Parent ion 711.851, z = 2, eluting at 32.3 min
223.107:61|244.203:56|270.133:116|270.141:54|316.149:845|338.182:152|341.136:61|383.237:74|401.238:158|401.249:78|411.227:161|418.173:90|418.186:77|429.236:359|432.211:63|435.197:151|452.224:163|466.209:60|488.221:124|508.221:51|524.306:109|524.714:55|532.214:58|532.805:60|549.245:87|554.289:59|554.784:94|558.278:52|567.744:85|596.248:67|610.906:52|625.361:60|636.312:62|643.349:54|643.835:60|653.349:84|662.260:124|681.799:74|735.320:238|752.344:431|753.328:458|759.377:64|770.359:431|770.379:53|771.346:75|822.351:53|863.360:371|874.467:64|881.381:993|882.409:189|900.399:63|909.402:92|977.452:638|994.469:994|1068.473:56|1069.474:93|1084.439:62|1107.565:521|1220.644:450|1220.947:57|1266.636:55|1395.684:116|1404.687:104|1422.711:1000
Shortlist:
1) SDLLLE[-18.0106]GFNNYR | 85%
PTMs: dehydration on E6
Calculated mass: 1421.6939 Da
Protein: Myosin-10 (Myh10, Q61879)
Location: 297-308
Fragment matches:
316.149 → b3
338.182 → y2
401.238 → a4
411.227 → b4-H2O
429.236 → b4
435.197 → y3-NH3
452.224 → y3
524.306 → b5-H2O
549.245 → y4-NH3
554.289 → y9²⁺
653.349 → b6
753.328 → y6-NH3
770.359 → y6
881.381 → y7
977.452 → y8-NH3
994.469 → y8
1107.565 → y9
1220.644 → y10

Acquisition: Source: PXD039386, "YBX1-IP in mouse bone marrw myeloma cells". This one is from Mus musculus. Enzyme used for proteolysis: trypsin. MS2 spectra: CID, acquired on Q Exactive HF.